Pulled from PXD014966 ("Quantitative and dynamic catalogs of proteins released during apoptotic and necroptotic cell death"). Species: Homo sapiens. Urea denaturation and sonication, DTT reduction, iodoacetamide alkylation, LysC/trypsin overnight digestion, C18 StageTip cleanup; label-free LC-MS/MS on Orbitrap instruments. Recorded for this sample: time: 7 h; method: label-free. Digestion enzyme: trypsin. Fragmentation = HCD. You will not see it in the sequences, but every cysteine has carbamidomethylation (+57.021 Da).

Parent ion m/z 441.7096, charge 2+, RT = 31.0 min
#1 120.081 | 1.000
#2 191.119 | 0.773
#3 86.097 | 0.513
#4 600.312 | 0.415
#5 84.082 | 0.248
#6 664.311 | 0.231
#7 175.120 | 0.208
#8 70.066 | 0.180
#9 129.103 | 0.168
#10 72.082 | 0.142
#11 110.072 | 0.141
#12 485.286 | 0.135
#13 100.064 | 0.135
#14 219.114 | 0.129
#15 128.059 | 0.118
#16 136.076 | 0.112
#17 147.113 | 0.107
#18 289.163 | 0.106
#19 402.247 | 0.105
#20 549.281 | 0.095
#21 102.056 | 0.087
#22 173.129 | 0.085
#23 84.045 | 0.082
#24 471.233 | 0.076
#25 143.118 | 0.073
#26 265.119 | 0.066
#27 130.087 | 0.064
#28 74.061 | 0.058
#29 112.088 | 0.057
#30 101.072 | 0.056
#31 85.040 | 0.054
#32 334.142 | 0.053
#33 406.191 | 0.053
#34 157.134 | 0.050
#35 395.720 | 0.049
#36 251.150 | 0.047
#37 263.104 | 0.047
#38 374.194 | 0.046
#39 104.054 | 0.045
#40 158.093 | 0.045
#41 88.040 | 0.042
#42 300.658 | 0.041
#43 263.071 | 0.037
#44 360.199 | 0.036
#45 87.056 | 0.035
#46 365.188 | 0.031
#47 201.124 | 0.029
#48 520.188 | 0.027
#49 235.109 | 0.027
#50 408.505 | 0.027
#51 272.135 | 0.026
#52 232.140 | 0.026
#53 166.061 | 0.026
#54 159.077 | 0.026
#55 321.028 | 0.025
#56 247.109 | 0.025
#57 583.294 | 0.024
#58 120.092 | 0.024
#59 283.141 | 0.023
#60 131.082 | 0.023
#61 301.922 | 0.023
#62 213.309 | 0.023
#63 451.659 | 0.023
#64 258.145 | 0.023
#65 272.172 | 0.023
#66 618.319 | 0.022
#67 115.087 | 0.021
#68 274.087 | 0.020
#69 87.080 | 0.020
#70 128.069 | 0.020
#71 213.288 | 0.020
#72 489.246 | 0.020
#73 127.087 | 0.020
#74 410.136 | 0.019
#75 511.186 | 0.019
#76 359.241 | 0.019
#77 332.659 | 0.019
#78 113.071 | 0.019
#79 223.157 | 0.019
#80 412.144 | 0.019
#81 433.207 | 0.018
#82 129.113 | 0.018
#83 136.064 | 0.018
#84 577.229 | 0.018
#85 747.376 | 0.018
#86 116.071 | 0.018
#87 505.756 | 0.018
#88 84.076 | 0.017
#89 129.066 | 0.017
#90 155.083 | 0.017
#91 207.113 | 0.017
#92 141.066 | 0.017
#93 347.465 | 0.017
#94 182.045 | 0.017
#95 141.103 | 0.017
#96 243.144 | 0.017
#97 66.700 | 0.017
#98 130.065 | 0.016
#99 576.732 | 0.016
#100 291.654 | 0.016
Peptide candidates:
* AFDM(+15.99)INR	firm
Modified residues: oxidation on M4; Theoretical neutral mass: 881.4065 Da; Source protein: Probable serine carboxypeptidase CPVL (CPVL, Q9H3G5); Taxon: Homo sapiens; Order taken from the database: none
Marked peaks:
  120.081 immonium F
  191.119 a2
  86.097 immonium L/I
  600.312 y5-CH4SO
  664.311 y5
  175.120 y1
  485.286 y4-CH4SO
  219.114 b2
  289.163 y2
  402.247 y3
  549.281 y4
  112.088 immonium R-NH3
  334.142 b3
  406.191 y6 2+
  263.104 internal FD
  374.194 y6-CH4SO 2+
  104.054 immonium M
  158.093 y1-NH3
  88.040 immonium D
  300.658 y5-CH4SO 2+
  263.071 internal DM(+15.99)
  87.056 immonium N
  235.109 internal FD-CO
  272.135 y2-NH3
  332.659 y5 2+
  129.113 immonium R
  747.376 y6-CH4SO